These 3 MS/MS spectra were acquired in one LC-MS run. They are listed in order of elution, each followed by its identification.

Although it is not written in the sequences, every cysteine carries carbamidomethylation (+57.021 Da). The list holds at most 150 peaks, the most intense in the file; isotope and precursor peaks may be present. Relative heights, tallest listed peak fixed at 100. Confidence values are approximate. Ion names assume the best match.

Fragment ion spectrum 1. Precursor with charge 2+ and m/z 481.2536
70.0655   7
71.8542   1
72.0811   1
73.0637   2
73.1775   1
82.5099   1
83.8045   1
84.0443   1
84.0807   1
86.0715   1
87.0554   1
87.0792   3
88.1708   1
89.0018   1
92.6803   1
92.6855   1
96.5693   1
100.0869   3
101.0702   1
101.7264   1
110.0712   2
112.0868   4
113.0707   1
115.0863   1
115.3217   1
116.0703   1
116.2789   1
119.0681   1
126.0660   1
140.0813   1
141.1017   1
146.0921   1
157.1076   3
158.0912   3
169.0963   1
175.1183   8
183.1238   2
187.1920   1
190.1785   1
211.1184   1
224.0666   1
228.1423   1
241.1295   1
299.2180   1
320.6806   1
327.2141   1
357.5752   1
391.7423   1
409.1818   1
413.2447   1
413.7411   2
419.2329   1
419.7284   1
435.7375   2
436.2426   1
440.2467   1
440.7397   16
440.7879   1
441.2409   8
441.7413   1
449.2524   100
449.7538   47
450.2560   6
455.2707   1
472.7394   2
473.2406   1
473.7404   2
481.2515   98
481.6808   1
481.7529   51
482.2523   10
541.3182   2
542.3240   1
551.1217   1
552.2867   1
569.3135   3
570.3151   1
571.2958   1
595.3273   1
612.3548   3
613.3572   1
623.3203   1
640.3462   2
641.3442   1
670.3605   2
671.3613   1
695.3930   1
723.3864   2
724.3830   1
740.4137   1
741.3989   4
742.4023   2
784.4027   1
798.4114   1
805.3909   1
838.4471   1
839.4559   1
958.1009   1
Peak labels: 175.1183 -> y1 +R, 805.3909 -> y7, 228.1423 -> b2 +RA, 327.2141 -> b3 +V, 455.2707 -> b4 +Q, 569.3135 -> b5 +N, 640.3462 -> b6 +A, 320.6806 -> b6++, 157.1076 -> y1-H2O, 158.0912 -> y1-NH3, 571.2958 -> y5-CH4SO, 670.3605 -> y6-CH4SO, 741.3989 -> y7-CH4SO, 211.1184 -> b2-NH3, 552.2867 -> b5-NH3, 623.3203 -> b6-NH3, 723.3864 -> b7-CH4SO, 299.2180 -> a3, 541.3182 -> a5, 612.3548 -> a6, 449.2524 -> p-CH4SO++, 472.7394 -> p-NH3++, 481.2515 -> p++, 72.0811 -> imm(V), 84.0443 -> imm(Q-NH3), 87.0554 -> imm(N), 101.0702 -> imm(Q), 112.0868 -> imm(R-NH3), 449.7538 -> p-CH4SO++ isotope, 450.2560 -> p-CH4SO++ 2nd isotope, 473.2406 -> p-NH3++ isotope, 481.7529 -> p++ isotope, 482.2523 -> p++ 2nd isotope, 542.3240 -> a5 isotope, 570.3151 -> b5 isotope, 613.3572 -> a6 isotope, 641.3442 -> b6 isotope, 671.3613 -> y6-CH4SO isotope, 724.3830 -> b7-CH4SO isotope, 742.4023 -> y7-CH4SO isotope
Matches:
#1 RAVQNAM(+15.99)R (prob. 90%)
Intensity explained: 83%

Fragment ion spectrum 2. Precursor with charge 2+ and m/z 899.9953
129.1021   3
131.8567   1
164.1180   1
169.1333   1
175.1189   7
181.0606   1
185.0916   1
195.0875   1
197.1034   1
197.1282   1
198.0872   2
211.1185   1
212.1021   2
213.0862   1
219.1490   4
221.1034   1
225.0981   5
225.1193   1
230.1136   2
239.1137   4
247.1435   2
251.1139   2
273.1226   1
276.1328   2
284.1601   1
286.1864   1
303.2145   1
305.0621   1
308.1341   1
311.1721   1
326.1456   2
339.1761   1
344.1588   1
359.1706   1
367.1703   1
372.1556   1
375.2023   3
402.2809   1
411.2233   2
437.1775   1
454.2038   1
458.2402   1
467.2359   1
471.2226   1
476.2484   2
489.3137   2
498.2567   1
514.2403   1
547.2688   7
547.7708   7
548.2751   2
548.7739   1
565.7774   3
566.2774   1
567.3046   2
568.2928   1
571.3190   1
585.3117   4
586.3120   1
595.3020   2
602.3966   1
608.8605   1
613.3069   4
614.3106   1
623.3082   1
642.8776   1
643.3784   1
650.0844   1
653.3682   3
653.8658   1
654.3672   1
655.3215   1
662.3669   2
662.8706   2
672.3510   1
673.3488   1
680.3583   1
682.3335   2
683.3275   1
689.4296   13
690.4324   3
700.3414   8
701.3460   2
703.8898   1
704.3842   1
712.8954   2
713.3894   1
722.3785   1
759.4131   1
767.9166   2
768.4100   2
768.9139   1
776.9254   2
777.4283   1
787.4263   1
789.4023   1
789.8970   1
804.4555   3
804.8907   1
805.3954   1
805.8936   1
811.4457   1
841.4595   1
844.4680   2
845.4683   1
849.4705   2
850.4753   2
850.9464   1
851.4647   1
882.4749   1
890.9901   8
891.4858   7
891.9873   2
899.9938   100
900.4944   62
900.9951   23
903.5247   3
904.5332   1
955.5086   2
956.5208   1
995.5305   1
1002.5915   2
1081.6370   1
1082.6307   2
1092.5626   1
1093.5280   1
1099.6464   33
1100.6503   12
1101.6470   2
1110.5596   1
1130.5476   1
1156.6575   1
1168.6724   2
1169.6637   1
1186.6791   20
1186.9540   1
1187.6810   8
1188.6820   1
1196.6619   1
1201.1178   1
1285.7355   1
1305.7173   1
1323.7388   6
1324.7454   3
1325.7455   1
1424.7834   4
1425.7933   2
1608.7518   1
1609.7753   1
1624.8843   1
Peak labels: 175.1189 -> y1 +R, 303.2145 -> y2 +K, 402.2809 -> y3 +V, 489.3137 -> y4 +S, 602.3966 -> y5 +I, 689.4296 -> y6 +S, 804.4555 -> y7 +D, 903.5247 -> y8 +V, 1002.5915 -> y9 +V, 1099.6464 -> y10 +P, 1186.6791 -> y11 +S, 1323.7388 -> y12 +H, 662.3669 -> y12++, 1424.7834 -> y13 +T, 712.8954 -> y13++, 776.9254 -> y14++ +Q, 247.1435 -> b2 +VF, 375.2023 -> b3 +Q, 476.2484 -> b4 +T, 613.3069 -> b5 +H, 700.3414 -> b6 +S, 995.5305 -> b9 +PVV, 1110.5596 -> b10 +D, 286.1864 -> y2-NH3, 787.4263 -> y7-NH3, 1081.6370 -> y10-H2O, 1168.6724 -> y11-H2O, 1305.7173 -> y12-H2O, 653.3682 -> y12-H2O++, 703.8898 -> y13-H2O++, 767.9166 -> y14-H2O++, 841.4595 -> y15-H2O++, 458.2402 -> b4-H2O, 595.3020 -> b5-H2O, 682.3335 -> b6-H2O, 1093.5280 -> b10-NH3, 547.2688 -> b10-NH3++, 219.1490 -> a2, 585.3117 -> a5, 890.9901 -> p-H2O++, 899.9938 -> p++, 169.1333 -> int. PV-CO, 185.0916 -> int. SP, 197.1034 -> int. HS-CO, 197.1282 -> int. PV, 211.1185 -> int. TH-CO, 212.1021 -> int. QT-H2O, 221.1034 -> int. TH-H2O, 225.0981 -> int. HS, 230.1136 -> int. QT, 239.1137 -> int. TH, 276.1328 -> int. FQ, 284.1601 -> int. SPV, 308.1341 -> int. THS-H2O, 326.1456 -> int. THS, 367.1703 -> int. QTH, 411.2233 -> int. PVVD, 454.2038 -> int. QTHS, 498.2567 -> int. PVVDS, 514.2403 -> int. FQTH, 547.7708 -> b10-NH3++ isotope, 548.2751 -> b10-NH3++ 2nd isotope, 548.7739 -> b10-NH3++ 3rd isotope, 586.3120 -> a5 isotope, 614.3106 -> b5 isotope, 653.8658 -> y12-H2O++ isotope, 654.3672 -> y12-H2O++ 2nd isotope, 662.8706 -> y12++ isotope, 690.4324 -> y6 isotope, 701.3460 -> b6 isotope, 777.4283 -> y14++ isotope, 891.4858 -> p-H2O++ isotope, 891.9873 -> p-H2O++ 2nd isotope, 900.4944 -> p++ isotope, 900.9951 -> p++ 2nd isotope, 904.5332 -> y8 isotope, 1100.6503 -> y10 isotope, 1101.6470 -> y10 2nd isotope, 1187.6810 -> y11 isotope, 1188.6820 -> y11 2nd isotope, 1324.7454 -> y12 isotope, 1325.7455 -> y12 2nd isotope, 1425.7933 -> y13 isotope
Matches:
#1 VFQTHSPVVDSISVKR (prob. 99%)
Intensity explained: 86%

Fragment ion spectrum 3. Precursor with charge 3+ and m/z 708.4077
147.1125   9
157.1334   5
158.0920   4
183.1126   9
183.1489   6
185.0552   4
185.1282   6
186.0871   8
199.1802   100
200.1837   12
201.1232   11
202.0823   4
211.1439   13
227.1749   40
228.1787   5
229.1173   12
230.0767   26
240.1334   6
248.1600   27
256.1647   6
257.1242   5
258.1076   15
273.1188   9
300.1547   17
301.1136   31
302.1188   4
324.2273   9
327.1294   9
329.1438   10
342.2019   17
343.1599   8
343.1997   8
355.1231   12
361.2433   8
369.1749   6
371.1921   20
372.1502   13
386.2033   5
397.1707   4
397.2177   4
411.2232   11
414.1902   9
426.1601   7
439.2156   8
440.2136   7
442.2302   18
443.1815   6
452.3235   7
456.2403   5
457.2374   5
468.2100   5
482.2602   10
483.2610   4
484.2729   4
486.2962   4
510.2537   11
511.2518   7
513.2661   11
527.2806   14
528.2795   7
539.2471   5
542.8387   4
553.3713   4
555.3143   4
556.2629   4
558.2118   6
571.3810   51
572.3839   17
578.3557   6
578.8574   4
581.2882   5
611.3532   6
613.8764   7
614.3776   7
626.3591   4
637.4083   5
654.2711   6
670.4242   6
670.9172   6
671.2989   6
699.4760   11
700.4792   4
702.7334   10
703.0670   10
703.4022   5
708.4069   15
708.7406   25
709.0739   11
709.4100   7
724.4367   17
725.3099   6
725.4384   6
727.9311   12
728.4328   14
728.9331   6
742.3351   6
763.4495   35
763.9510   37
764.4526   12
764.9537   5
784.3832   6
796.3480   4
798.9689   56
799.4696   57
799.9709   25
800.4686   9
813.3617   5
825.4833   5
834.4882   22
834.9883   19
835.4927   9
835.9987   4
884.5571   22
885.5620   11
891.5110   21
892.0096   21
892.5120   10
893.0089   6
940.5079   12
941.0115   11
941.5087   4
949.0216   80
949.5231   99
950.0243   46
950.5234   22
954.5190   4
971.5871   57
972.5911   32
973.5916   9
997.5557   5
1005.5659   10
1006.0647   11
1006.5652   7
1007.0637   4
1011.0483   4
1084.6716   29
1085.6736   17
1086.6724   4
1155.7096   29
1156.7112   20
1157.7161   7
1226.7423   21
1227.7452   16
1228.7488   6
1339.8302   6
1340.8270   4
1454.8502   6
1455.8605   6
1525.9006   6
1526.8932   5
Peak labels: 147.1125 -> y1 +K, 248.1600 -> y2 +T, 361.2433 -> y3 +I, 571.3810 -> y5 +PL, 699.4760 -> y6 +K, 884.5571 -> y8 +GQ, 971.5871 -> y9 +S, 486.2962 -> y9++, 1084.6716 -> y10 +I, 542.8387 -> y10++, 1155.7096 -> y11 +A, 578.3557 -> y11++, 1226.7423 -> y12 +A, 613.8764 -> y12++, 1339.8302 -> y13 +L, 670.4242 -> y13++, 1454.8502 -> y14 +D, 727.9311 -> y14++, 1525.9006 -> y15 +A, 763.4495 -> y15++, 798.9689 -> y16++ +A, 834.4882 -> y17++ +A, 891.5110 -> y18++ +N, 949.0216 -> y19++ +D, 1005.5659 -> y20++ +L, 227.1749 -> b2 +LL, 342.2019 -> b3 +D, 456.2403 -> b4 +N, 527.2806 -> b5 +A, 784.3832 -> b8 +AAD, 553.3713 -> y5-H2O, 825.4833 -> y17-H2O++, 940.5079 -> y19-NH3++, 439.2156 -> b4-NH3, 510.2537 -> b5-NH3, 581.2882 -> b6-NH3, 199.1802 -> a2, 702.7334 -> p-NH3+++, 708.4069 -> p+++, 157.1334 -> int. LA-CO, 158.0920 -> int. NA-CO, 183.1126 -> int. IS-H2O, 183.1489 -> int. PL-CO, 185.1282 -> int. LA, 186.0871 -> int. NA, 201.1232 -> int. IS, 202.0823 -> int. DN-CO, 211.1439 -> int. PL, 229.1173 -> int. LD, 230.0767 -> int. DN, 256.1647 -> int. LAA, 257.1242 -> int. NAA, 258.1076 -> int. AAD, 273.1188 -> int. SGQ, 300.1547 -> int. ADL, 301.1136 -> int. DNA, 324.2273 -> int. PLI, 329.1438 -> int. AAAD, 343.1599 -> int. LDN, 343.1997 -> int. AAIS, 371.1921 -> int. AADL, 372.1502 -> int. DNAA, 386.2033 -> int. ISGQ, 452.3235 -> int. KPLI, 200.1837 -> a2 isotope, 228.1787 -> b2 isotope, 302.1188 -> int. DNA isotope, 528.2795 -> b5 isotope, 572.3839 -> y5 isotope, 578.8574 -> y11++ isotope, 614.3776 -> y12++ isotope, 700.4792 -> y6 isotope, 703.0670 -> p-NH3+++ isotope, 703.4022 -> p-NH3+++ 2nd isotope, 708.7406 -> p+++ isotope, 709.0739 -> p+++ 2nd isotope, 709.4100 -> p+++ 3rd isotope, 728.4328 -> y14++ isotope, 728.9331 -> y14++ 2nd isotope, 763.9510 -> y15++ isotope, 764.4526 -> y15++ 2nd isotope, 764.9537 -> y15++ 3rd isotope, 799.4696 -> y16++ isotope, 799.9709 -> y16++ 2nd isotope, 800.4686 -> y16++ 3rd isotope, 834.9883 -> y17++ isotope, 835.4927 -> y17++ 2nd isotope, 835.9987 -> y17++ 3rd isotope, 885.5620 -> y8 isotope, 892.0096 -> y18++ isotope, 892.5120 -> y18++ 2nd isotope, 893.0089 -> y18++ 3rd isotope, 941.0115 -> y19-NH3++ isotope, 941.5087 -> y19-NH3++ 2nd isotope, 949.5231 -> y19++ isotope, 950.0243 -> y19++ 2nd isotope, 950.5234 -> y19++ 3rd isotope, 972.5911 -> y9 isotope, 973.5916 -> y9 2nd isotope, 1006.0647 -> y20++ isotope, 1006.5652 -> y20++ 2nd isotope, 1007.0637 -> y20++ 3rd isotope, 1085.6736 -> y10 isotope, 1086.6724 -> y10 2nd isotope, 1156.7112 -> y11 isotope, 1157.7161 -> y11 2nd isotope, 1227.7452 -> y12 isotope, 1228.7488 -> y12 2nd isotope, 1340.8270 -> y13 isotope, 1455.8605 -> y14 isotope, 1526.8932 -> y15 isotope
Matches:
#1 LLDNAAADLAAISGQKPLITK (prob. 99%)
Intensity explained: 87%

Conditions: The sample: method: data-dependent acquisition. Digestion: trypsin. Fragmented using HCD.